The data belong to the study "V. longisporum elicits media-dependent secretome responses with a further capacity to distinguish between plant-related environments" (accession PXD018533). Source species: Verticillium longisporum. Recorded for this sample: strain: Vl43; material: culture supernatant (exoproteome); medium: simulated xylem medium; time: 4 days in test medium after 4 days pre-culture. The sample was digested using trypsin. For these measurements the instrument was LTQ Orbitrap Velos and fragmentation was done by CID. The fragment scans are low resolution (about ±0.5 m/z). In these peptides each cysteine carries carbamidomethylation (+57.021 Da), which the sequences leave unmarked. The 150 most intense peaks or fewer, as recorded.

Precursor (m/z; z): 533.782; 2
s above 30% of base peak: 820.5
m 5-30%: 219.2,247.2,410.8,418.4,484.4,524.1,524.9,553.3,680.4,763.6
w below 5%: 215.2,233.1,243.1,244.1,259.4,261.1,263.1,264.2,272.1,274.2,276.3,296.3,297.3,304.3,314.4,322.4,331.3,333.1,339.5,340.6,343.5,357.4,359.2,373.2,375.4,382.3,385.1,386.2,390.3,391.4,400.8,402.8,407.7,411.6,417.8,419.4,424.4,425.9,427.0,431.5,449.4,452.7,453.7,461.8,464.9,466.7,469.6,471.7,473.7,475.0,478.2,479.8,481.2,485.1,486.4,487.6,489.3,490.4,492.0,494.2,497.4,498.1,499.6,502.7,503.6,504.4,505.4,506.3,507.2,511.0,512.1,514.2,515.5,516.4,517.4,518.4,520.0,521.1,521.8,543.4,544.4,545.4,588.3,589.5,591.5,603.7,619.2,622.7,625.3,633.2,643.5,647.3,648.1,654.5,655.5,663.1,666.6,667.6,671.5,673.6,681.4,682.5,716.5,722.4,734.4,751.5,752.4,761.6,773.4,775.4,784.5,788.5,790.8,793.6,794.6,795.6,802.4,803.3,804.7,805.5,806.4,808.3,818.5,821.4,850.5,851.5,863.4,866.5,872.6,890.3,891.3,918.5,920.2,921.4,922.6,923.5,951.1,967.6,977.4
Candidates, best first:
1. VFGPIEYNK, 99%
Elemental formula: C51H75N11O14; Monoisotopic mass: 1065.5495 Da; Explained intensity: 60%; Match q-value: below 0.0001
Peak annotations: 219.2 [a2], 247.2 [b2], 304.3 [b3], 410.8 [y7++], 424.4 [y3], 484.4 [y8++], 486.4 [a5], 514.2 [b5], 524.9 [precursor-H2O++], 553.3 [y4], 643.5 [b6], 763.6 [y6], 802.4 [y7-H2O], 803.3 [y7-H2O 13C], 820.5 [y7], 821.4 [y7 13C], 967.6 [y8]